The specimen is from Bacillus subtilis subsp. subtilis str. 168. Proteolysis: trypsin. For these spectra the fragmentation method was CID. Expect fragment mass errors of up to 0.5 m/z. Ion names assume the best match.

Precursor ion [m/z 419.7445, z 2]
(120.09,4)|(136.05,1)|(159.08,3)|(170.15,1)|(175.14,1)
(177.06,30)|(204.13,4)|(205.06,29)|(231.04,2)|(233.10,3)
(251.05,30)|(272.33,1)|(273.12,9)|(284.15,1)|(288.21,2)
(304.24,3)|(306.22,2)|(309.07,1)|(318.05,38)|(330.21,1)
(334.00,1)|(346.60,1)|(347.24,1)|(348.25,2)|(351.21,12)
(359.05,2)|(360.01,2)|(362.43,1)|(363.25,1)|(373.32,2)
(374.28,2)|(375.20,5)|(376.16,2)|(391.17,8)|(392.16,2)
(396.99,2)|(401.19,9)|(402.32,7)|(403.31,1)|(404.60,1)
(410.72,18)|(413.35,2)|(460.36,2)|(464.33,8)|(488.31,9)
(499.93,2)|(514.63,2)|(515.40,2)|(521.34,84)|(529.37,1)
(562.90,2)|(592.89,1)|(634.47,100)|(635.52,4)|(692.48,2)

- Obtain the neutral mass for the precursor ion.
  The neutral mass is 837.474 Da, from (m/z − 1.00728) × 2.

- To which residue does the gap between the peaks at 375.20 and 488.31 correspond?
  With a residue mass of 113.08, leucine or isoleucine (L/I) matches the gap of 113.11.

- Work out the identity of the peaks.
  204.13: y2 +GK, 351.21: y3 +F, 464.33: y4 +I, 521.34: y5 +G, 634.47: y6 +L, 391.17: y7++ +F, 205.06: b2 +GF, 375.20: b4 +LG, 488.31: b5 +I, 177.06: a2, 460.36: a5, 318.05: b3 or y6++, 410.72: precursor-H2O++, 120.09: imm. F

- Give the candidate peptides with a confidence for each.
  GFLGIFGK 0.99

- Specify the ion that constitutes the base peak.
  The signal at m/z 634.47 is annotated y6: the last 6 residues (LGIFGK), charge 1+.